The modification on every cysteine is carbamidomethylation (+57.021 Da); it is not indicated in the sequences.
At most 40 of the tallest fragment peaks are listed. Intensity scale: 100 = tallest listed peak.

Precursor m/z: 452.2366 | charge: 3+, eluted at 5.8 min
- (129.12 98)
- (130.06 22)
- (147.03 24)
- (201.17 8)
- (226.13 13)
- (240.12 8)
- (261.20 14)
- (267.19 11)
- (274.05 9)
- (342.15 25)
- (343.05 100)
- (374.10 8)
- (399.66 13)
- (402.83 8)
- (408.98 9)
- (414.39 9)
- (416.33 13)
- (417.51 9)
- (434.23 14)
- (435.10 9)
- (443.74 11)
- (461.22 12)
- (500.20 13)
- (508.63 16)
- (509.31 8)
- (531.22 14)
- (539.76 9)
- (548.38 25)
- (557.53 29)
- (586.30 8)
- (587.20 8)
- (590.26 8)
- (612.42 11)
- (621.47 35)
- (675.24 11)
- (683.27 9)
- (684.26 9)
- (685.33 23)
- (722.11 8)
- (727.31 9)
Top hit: IKEEQHESINK
Estimated confidence: almost certain
Modifications: none
Elemental formula: C57H95N17O21
Calculated mass: 1353.6888 Da
Error: -0.6 ppm
Intensity explained: 50%
Bonds covered: 9 of 10
Species: Homo sapiens
Observed mass: 1353.688 Da
Matched peaks:
129.12 y1-H2O
147.03 y1
261.20 y2
343.05 a3
374.10 y3
461.22 y4
500.20 b4
557.53 y9++
590.26 y5
621.47 y10++
727.31 y6

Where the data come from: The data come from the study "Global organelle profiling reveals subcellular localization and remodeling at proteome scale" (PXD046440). Organisms in this study: Homo sapiens and Human coronavirus OC43. Proteolysis was carried out with trypsin. Setup: Orbitrap Fusion Lumos, HCD. The fragment scans are low resolution (about ±0.5 m/z).